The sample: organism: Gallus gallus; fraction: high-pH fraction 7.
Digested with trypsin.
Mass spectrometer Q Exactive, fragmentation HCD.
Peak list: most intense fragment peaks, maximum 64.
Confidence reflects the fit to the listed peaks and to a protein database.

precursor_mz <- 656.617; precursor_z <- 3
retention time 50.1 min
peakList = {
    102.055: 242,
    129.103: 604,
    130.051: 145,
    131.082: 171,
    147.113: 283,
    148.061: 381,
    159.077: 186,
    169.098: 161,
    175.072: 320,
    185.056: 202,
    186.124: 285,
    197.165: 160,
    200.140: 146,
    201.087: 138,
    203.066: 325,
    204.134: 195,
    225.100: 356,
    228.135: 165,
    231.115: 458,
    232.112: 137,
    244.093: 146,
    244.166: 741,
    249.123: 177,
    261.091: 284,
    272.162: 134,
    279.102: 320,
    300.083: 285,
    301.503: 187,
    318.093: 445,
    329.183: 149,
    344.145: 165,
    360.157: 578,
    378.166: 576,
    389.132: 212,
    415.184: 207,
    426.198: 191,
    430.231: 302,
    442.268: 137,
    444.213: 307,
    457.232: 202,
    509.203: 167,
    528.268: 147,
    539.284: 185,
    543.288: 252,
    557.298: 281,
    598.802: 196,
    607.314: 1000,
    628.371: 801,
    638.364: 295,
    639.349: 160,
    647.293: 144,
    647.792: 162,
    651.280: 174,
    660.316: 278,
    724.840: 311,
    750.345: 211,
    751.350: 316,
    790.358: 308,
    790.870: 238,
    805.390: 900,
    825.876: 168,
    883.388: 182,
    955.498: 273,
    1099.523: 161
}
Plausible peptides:
1. DSDAMEAEEK[+57.0215]PGSTC[+57.0215]VGK	long shot, 30%
Precursor neutral mass: 1966.829 Da
Assignments: 147.113 y1, 204.134 y2, 805.390 y8, 660.316 y12^2, 724.840 y13^2, 790.358 y14^2, 825.876 y15^2, 883.388 y16^2, 203.066 b2, 318.093 b3, 389.132 b4, 129.103 y1-18, 186.124 y2-18, 185.056 b2-18, 300.083 b3-18, 175.072 a2, 102.055 imm(E)